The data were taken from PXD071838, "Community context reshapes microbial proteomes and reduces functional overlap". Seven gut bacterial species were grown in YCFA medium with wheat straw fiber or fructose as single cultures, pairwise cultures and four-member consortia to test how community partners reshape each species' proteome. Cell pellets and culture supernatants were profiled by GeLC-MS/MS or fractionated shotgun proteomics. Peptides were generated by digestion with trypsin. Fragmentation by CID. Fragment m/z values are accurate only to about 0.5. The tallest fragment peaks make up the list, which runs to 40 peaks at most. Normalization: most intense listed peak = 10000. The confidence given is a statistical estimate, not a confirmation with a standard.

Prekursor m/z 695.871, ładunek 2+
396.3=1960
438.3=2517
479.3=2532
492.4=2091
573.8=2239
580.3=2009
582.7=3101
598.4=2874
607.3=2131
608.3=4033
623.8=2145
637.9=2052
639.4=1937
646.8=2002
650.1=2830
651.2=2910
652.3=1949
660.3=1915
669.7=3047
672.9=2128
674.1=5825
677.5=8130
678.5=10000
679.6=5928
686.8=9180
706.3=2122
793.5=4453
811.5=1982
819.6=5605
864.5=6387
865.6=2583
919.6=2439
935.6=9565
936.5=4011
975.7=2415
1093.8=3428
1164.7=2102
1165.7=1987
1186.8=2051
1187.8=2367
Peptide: LLASAAANAEFQGK (confidence 99%)
PTMs: none; Molecular formula: C61H99N17O20; Calculated mass: 1389.7252 Da; From protein: Large ribosomal subunit protein uL22 (rplV, A0A1M5ZSG4); Precursor neutral mass: 1389.727 Da
Fragment ions:
438.3,b5-H2O
479.3,y4
580.3,b7-H2O
598.4,b7
608.3,y5
639.4,y13 2+
686.8,p-H2O 2+
793.5,y7
864.5,y8
865.6,y8 13C
935.6,y9
936.5,y9 13C
1093.8,y11
1164.7,y12
1187.8,b12